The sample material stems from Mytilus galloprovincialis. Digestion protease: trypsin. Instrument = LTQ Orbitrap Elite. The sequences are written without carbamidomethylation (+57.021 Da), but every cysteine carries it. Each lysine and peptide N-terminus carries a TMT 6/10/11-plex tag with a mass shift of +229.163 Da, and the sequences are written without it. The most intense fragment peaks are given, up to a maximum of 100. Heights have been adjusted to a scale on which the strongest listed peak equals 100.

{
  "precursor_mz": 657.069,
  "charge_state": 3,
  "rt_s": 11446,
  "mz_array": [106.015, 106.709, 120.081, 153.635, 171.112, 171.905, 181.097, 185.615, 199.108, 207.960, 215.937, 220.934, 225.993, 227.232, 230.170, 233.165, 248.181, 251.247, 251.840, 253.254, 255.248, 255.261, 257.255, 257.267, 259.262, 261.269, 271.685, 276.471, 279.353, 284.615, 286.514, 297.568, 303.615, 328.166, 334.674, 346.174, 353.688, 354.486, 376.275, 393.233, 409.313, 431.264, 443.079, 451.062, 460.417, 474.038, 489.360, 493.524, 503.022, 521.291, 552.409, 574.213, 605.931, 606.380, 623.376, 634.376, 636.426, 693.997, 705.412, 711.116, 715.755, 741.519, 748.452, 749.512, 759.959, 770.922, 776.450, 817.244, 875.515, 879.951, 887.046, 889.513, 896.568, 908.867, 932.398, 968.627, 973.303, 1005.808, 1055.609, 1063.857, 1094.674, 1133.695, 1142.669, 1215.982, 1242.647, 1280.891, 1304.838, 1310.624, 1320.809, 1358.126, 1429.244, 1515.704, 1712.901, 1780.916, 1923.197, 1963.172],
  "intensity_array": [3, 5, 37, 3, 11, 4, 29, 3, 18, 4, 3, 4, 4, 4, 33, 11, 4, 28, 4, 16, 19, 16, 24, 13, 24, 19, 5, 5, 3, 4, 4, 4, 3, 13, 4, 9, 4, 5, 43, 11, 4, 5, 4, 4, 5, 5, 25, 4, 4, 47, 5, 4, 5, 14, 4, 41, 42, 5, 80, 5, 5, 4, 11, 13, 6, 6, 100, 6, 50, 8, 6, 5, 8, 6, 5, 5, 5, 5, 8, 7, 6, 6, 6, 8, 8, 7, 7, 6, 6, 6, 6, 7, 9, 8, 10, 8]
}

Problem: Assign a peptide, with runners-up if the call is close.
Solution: YQIAAVPTFIFLK (99%)

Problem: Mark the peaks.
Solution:
776.450	b5
705.412	b4
875.515	b6
521.291	b2
376.275	y1
636.426	y3
634.376	b3
120.081	Imm-F
230.170	whole tag
181.097	int(PT-H2O)
489.360	y2
199.108	int(PT)
606.380	a3
749.512	y4
328.166	int(PTF-H2O)
171.112	int(AV)
748.452	a5
393.233	b1
346.174	int(PTF)
1055.609	b8-H2O
1094.674	y7

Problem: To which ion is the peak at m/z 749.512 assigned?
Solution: Peak m/z 749.512 -> y4: the last 4 residues (IFLK), charge 1+.

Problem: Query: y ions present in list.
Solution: y1, y2, y3, y4 and y7.

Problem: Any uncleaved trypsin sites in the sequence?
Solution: No missed cleavages.

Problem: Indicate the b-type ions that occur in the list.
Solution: b1, b2, b3, b4, b5 and b6.